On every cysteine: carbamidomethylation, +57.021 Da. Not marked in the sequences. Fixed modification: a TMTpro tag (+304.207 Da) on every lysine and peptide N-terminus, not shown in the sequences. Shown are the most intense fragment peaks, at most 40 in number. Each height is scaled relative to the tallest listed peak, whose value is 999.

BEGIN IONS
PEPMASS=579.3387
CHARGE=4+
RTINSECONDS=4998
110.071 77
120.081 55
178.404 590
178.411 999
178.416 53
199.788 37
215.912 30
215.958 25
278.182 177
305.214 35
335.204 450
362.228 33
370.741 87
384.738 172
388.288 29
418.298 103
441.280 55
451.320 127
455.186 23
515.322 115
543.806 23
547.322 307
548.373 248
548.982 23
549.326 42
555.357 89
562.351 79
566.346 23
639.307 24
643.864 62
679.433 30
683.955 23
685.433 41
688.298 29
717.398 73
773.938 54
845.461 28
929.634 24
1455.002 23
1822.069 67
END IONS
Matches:
1) LHNVLFSILQCHPK [99%]
Modified residues: only the fixed ones; Share of listed intensity explained: 41%; Protein's organism: Homo sapiens; Stretches of unproven order: S7-I8, L9-Q10
Interpreted peaks: 451.320 [y1], 548.373 [y2], 685.433 [y3], 845.461 [y4], 543.806 [y6++], 643.864 [y8++], 717.398 [y9++], 773.938 [y10++], 418.298 [b1], 555.357 [b2], 278.182 [b2++], 335.204 [b3++], 384.738 [b4++], 441.280 [b5++], 110.071 [H immonium], 120.081 [F immonium], 305.214 [intact tag]

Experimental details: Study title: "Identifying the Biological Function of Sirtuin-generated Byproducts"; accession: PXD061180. Taxon: Homo sapiens. Experimental condition: strain: HCT116; material: cell lysate; extract: soluble fraction after 48-58 °C heat gradient; multiplexed treatments: water control, O-acetyl-ADP-ribose, ADP-ribose, nicotinamide, NAD, AMP (1 mM each). The peptides result from digestion with trypsin. Measured on Orbitrap Fusion Lumos (HCD).